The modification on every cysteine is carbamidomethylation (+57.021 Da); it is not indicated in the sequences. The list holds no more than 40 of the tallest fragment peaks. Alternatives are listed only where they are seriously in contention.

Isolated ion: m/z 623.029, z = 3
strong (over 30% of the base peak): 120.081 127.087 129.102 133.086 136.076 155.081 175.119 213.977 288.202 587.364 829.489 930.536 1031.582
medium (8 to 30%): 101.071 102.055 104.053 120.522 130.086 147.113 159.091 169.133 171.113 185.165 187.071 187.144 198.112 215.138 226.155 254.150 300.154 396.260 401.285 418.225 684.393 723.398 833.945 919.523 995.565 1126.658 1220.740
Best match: GPVGLEGLLTTK[Glutaryl]WLLR, probable, 90%
PTMs: glutarylation on K12 | Molecular formula: C87H143N21O24 | Calculated mass: 1866.0615 Da | Matched intensity: 58% | Cleavages seen: 10 of 15 | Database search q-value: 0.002 | From protein: Delta-1-pyrroline-5-carboxylate synthase (Aldh18a1, Q9Z110) | Residues: 750-765 | Organism: Mus musculus | Neutral mass: 1866.065 Da
Peak annotations:
m/z 587.36: y4
m/z 175.12: y1
m/z 288.20: y2
m/z 155.08: b2
m/z 127.09: a2
m/z 930.54: y6
m/z 829.49: y5
m/z 1031.58: y7
m/z 401.29: y3
m/z 159.09: immonium W
m/z 1126.66: y8-H2O
m/z 171.11: internal GL
m/z 226.16: a3
m/z 215.14: internal LT
m/z 254.15: b3
m/z 102.06: immonium E
m/z 300.15: internal GLE
m/z 187.14: internal LT-CO
m/z 919.52: b10-H2O
m/z 187.07: internal EG
m/z 723.40: b8

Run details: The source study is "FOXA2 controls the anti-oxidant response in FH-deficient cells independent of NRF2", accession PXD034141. The specimen is from Mus musculus. Recorded for this sample: strain: Fh1-/- clone 1 cell line; material: cells; genotype: Fh1 knockout; time: 48 hours culture; extract: RIME immunoprecipitation, on-bead tryptic digest. Digestion of the proteins employed trypsin. Mass spectrometer: Q Exactive HF. Fragmentation method: HCD.